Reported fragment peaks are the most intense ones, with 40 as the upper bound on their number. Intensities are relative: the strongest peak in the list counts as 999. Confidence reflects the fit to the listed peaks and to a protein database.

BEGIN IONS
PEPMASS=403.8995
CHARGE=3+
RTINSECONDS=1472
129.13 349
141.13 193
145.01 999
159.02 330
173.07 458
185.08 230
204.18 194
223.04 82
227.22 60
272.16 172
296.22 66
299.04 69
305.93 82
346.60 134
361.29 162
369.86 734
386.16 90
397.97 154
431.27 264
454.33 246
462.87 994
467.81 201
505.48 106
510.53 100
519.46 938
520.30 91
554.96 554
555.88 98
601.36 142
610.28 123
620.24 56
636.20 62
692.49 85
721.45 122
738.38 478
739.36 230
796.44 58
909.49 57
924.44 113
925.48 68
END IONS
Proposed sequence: TALWHRLQGK
Confidence: 0.99
Mods: none | Chemical formula: C55H88N18O13 | Calculated monoisotopic mass: 1208.6778 Da | Precursor mass error: -1.0 ppm | Share of listed intensity explained: 72% | Backbone bonds with an ion: 7 of 9 | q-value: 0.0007 | Protein: Rab-like protein 6 (Rabl6, Q5U3K5) | Residues: 57-66 | Protein's organism: Mus musculus | Precursor neutral mass: 1208.677 Da | Order not shown by the fragments: L7-Q8, G9-K10
Assignments: a2 145.01, y7^2+ 462.87, y8^2+ 519.46, y6^2+ 369.86, y9^2+ 554.96, y6 738.38, b2 173.07, y1-18 129.13, imm(W) 159.02, y6 iso1 739.36, y2 204.18, parent-18^3+ 397.97, y5 601.36, y8^3+ 346.60, y7 924.44, y4^2+ 223.04, y7 iso1 925.48, b5-18^2+ 296.22

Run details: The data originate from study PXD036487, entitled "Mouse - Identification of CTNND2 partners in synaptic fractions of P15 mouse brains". Source organism: Mus musculus. Recorded for this sample: strain: Swiss; material: brain synaptic membrane fraction; time: postnatal day 15. The peptides result from digestion with trypsin. How were the spectra acquired? On Orbitrap Fusion, using HCD. Low-resolution MS/MS; allow 0.5 m/z on fragment masses.